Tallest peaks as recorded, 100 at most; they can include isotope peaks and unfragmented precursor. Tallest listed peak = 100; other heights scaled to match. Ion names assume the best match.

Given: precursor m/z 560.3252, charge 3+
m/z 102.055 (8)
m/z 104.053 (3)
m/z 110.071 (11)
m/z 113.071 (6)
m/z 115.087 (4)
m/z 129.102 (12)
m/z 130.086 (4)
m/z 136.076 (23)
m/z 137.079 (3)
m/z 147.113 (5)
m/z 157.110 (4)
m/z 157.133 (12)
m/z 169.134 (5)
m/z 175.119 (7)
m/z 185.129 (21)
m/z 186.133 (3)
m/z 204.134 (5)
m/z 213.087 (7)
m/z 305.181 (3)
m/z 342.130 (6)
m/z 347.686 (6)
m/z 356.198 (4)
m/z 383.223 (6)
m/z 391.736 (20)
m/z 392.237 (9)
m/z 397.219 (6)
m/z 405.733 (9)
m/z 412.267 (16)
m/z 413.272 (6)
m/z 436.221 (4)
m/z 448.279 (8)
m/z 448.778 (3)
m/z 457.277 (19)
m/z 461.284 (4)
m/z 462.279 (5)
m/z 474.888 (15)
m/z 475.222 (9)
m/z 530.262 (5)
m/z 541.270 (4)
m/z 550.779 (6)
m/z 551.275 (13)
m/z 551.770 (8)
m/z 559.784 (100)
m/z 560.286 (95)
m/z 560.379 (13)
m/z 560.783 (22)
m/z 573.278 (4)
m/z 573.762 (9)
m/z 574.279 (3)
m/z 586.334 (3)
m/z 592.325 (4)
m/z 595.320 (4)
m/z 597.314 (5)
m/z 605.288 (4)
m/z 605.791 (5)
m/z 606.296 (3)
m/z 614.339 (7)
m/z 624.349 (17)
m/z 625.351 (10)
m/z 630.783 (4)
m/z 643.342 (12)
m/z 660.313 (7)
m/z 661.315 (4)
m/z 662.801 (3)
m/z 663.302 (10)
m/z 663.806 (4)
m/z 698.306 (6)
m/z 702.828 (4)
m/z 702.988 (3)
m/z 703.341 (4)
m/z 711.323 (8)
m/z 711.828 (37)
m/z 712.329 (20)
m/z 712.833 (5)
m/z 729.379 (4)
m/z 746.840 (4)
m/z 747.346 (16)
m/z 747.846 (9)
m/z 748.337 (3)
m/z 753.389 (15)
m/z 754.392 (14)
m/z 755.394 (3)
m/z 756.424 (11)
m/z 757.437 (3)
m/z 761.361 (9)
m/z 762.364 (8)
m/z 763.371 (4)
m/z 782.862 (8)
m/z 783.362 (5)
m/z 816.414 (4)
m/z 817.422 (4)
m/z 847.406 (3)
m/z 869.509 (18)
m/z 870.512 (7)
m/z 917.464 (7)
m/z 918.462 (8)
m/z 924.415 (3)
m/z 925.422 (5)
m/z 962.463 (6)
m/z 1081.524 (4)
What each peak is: 147.113 (y1), 204.134 (y2), 457.277 (y5), 643.342 (y7), 756.424 (y8), 869.509 (y9), 614.339 (b5), 356.198 (b6^2+), 405.733 (b7^2+), 462.279 (b8^2+), 129.102 (y1-H2O), 130.086 (y1-NH3), 597.314 (b5-NH3), 347.686 (b6-NH3^2+), 397.219 (b7-NH3^2+), 102.055 (imm E), 870.512 (y9 isotope)
Leading candidate: RTKNNPVLIGEPGVGK (very high)
Theoretical neutral mass: 1677.9526 Da
Bonds covered: 8 of 15
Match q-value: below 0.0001
Protein's organism: Akkermansia muciniphila
Measured neutral mass: 1677.954 Da
Order not shown by the fragments: R1-N5, G10-E11, P12-V14
Further peaks fit a co-eluting peptide: RIAAPDEYTSHMGTK (3+, m/z 559.61): 305.181 (y3), 412.267 (b4), 436.221 (y4), 573.278 (y5), 624.349 (b6), 660.313 (y6), 753.389 (b7), 761.361 (y7)

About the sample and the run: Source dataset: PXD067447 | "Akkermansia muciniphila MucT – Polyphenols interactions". The sample was obtained from Akkermansia muciniphila ATCC BAA-835. Conditions of this sample: strain: MucT (ATCC BAA-835); material: cells; medium: basal medium; treatment: vehicle control; time: 21 h. Proteins were cut into peptides with trypsin. Which instrument and fragmentation? Orbitrap Exploris 480 and HCD.